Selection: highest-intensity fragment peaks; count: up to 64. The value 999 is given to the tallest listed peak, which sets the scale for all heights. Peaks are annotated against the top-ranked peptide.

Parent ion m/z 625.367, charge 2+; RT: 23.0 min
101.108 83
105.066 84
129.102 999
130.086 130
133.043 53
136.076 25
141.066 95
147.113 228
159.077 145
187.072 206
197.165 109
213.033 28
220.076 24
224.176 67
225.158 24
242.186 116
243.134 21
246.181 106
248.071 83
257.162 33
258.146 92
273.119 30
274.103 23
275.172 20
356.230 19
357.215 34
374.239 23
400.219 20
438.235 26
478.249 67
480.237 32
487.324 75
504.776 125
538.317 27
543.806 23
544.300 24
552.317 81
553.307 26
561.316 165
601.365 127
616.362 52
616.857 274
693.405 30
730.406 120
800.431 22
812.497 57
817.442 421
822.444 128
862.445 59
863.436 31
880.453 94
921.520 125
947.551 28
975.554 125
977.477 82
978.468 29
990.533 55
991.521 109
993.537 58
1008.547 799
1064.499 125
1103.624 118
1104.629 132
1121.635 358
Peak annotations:
mz,ion
147.113,y1 +K
275.172,y2 +Q
438.235,y3 +Y
693.405,y5 +RV
822.444,y6 +E
921.520,y7 +V
1008.547,y8 +S
504.776,y8++
1121.635,y9 +L
561.316,y9++
242.186,b2 +KL
357.215,b6++
812.497,b7 +V
975.554,b8 +Y
1103.624,b9 +Q
552.317,b9++
129.102,y1-H2O
130.086,y1-NH3
257.162,y2-H2O
258.146,y2-NH3
990.533,y8-H2O
991.521,y8-NH3
224.176,b2-H2O
225.158,b2-NH3
543.806,b9-NH3++
101.108,a1
616.362,prec-H2O++
616.857,prec-NH3++
136.076,immonium Y
1104.629,b9 isotope
Possible sequences:
1. KLSVERVYQK - very high, 99%
Modified residues: none
Molecular formula: C56H96N16O16
Share of listed intensity explained: 65%
Bonds covered: 9 of 9
Protein match: DNA topoisomerase 2-beta (TOP2B, Q02880)
Neutral mass: 1248.719 Da
Stretches of unproven order: none

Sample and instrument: The origin of the sample is Homo sapiens. Recorded for this sample: strain: U2OS; treatment: hydroxyurea; time: 24 h; extract: His10-SUMO-2 conjugate purification (denaturing). The proteins underwent trypsin digestion. Precursors were fragmented using HCD.